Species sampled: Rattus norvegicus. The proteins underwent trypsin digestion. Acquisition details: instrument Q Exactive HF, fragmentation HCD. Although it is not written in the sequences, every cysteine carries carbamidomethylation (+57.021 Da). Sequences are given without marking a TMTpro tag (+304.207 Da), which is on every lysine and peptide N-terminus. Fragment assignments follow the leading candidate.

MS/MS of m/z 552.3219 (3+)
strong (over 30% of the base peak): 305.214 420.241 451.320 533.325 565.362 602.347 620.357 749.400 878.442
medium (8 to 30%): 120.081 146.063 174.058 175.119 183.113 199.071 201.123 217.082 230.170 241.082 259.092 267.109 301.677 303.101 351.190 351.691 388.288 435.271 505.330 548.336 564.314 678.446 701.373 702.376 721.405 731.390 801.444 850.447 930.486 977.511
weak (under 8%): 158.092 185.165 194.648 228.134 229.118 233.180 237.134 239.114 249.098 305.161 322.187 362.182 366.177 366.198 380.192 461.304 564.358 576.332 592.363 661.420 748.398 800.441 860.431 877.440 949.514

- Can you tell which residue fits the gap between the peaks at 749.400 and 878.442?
  Measured gap 129.042 versus residue mass 129.043: a match to glutamate (E).

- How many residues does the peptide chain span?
  A total of 9 residues.

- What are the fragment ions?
  b5 at 878.442, y2 at 565.362, b4 at 749.400, b1 at 420.241, y1 at 451.320, b2 at 533.325, b3 at 620.357, b3-H2O at 602.347, whole tag at 305.214, y3 at 678.446, a5 at 850.447, y2-NH3 at 548.336, a4 at 721.405, internal IS-H2O at 183.113, internal EE-H2O at 241.082, internal SE-H2O at 199.071, b6 at 977.511, internal EE at 259.092, b4-H2O at 731.390, internal IS at 201.123, a2 at 505.330, internal SE at 217.082, y3-NH3 at 661.420, b5-H2O at 860.431, a6 at 949.514, a3 at 592.363, internal LN at 228.134, internal EV at 229.118

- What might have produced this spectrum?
  DISEEVLNK
Assignment confidence: 0.99
Close rivals: n/a

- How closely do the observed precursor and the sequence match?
  A theoretical m/z of 552.3218 puts the error at +0.3 ppm.

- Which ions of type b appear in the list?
  b1, b2, b3, b4, b5 and b6.